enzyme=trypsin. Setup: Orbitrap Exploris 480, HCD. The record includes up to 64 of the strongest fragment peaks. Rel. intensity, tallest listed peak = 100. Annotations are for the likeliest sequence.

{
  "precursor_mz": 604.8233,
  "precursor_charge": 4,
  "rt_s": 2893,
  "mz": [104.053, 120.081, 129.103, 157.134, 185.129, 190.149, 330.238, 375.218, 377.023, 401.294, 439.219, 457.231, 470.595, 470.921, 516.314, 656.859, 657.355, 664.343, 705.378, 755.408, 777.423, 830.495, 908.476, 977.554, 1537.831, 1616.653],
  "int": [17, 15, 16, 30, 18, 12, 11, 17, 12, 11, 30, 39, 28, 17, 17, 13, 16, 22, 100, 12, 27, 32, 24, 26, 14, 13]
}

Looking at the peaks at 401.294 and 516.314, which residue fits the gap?
The spacing of 115.020 matches aspartate (D), whose residue mass is 115.027.

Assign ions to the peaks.
y3 +LLR (401.294), y4 +D (516.314), y6 +WK (830.495), y7 +F (977.554), y10(2+) +TSF (656.859), y11(2+) +P (705.378), y11(3+) (470.595), b2 +AI (185.129), b6 (664.343), b7 +L (777.423), b8 +M (908.476), a2 (157.134), immonium M (104.053), immonium F (120.081), y10(2+) 13C (657.355)

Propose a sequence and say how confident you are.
{"AILDHNLMVPTSFFWKDLLR": "90%"}